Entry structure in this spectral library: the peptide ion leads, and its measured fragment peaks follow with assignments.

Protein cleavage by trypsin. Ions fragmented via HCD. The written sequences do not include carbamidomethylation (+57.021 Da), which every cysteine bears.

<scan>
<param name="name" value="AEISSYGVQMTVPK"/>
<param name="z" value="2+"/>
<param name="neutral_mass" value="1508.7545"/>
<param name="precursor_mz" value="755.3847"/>
<mass_to_charge>147.112 155.081 173.079 173.092 173.129 183.113 201.087 201.123 215.139 223.107 226.154 243.097 244.165 252.135 260.106 270.144 285.155 286.177 312.154 314.173 320.126 343.144 343.234 356.181 357.138 361.155 375.153 377.145 383.194 401.205 416.198 442.210 444.280 448.218 460.225 467.262 470.228 476.212 494.227 499.233 517.245 575.320 598.301 616.315 622.284 662.297 686.362 703.380 749.329 761.370 762.359 779.379 802.450 836.364 837.365 848.402 859.470 935.434 953.442 1022.531 1109.568 1178.570 1196.597 1309.681</mass_to_charge>
<relInt>11 8 2 40 5 2 100 17 3 6 11 3 96 3 3 11 3 6 5 15 3 11 16 3 3 3 3 3 7 9 3 11 10 3 7 4 3 3 7 12 7 12 19 3 3 3 8 18 3 7 3 3 8 6 6 9 49 10 3 26 31 3 43 9</relInt>
<annotation>"y1" "" "" "a2" "int. IS-CO" "int. IS-H2O" "b2" "int. IS" "" "" "y2-H2O" "" "y2" "" "int. QM" "" "int. GVQ" "a3" "" "b3" "" "int. QMT-H2O" "y3" "" "" "int. QMT" "" "" "b4-H2O" "b4" "int. GVQM" "" "y4" "int. YGVQ" "int. VQMT" "" "b5-H2O" "" "" "" "" "y5" "" "" "" "" "" "y6" "" "" "" "" "y7" "" "" "" "y8" "" "" "y9" "y10" "" "y11" "y12"</annotation>
</scan>
Assignment confidence: 0.99

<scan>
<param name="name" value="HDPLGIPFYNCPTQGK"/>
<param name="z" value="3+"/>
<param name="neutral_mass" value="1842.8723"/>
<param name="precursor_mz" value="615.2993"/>
<mass_to_charge>147.112 157.133 159.112 171.112 175.119 185.128 187.107 204.134 207.113 211.144 217.133 229.119 243.095 245.128 249.159 253.093 258.144 268.166 275.080 278.114 309.156 314.182 315.166 321.157 327.167 332.193 350.136 353.254 354.127 356.180 357.181 381.250 383.192 408.192 423.198 433.242 438.144 463.228 492.262 502.246 512.285 513.270 520.251 522.238 530.293 605.340 606.268 606.783 633.335 673.302 682.269 690.324 787.342 804.364 859.471 877.455 930.480 950.407 967.430 974.494 994.468 1047.513 1114.486 1211.552</mass_to_charge>
<relInt>6 7 5 6 3 6 9 13 6 6 48 5 14 25 3 62 18 16 8 6 7 7 12 7 6 8 3 15 5 11 13 8 8 8 9 8 5 6 5 6 9 6 60 8 57 23 15 9 100 7 3 24 6 33 3 17 6 7 42 6 5 6 15 9</relInt>
<annotation>"y1" "" "" "int. LG" "" "" "y2-NH3" "y2" "" "int. PL" "int. PF-CO" "" "" "int. PF" "" "b2" "" "int. PLG" "int. NC" "int. YN" "int. PTQ-H2O" "y3-H2O" "y3-NH3" "" "int. PTQ" "y3" "" "" "" "" "" "int. PLGI" "int. DPLG" "int. PFY" "" "y4" "int. YNC" "b4" "" "b5-H2O" "y5-H2O" "y5-NH3" "b5" "int. PFYN" "y5" "a6" "" "" "b6" "y6-NH3" "int. PFYNC" "y6" "y7-NH3" "y7" "" "b8" "" "y8-NH3" "y8" "" "" "" "y9" "y10"</annotation>
</scan>
Assignment confidence: 0.99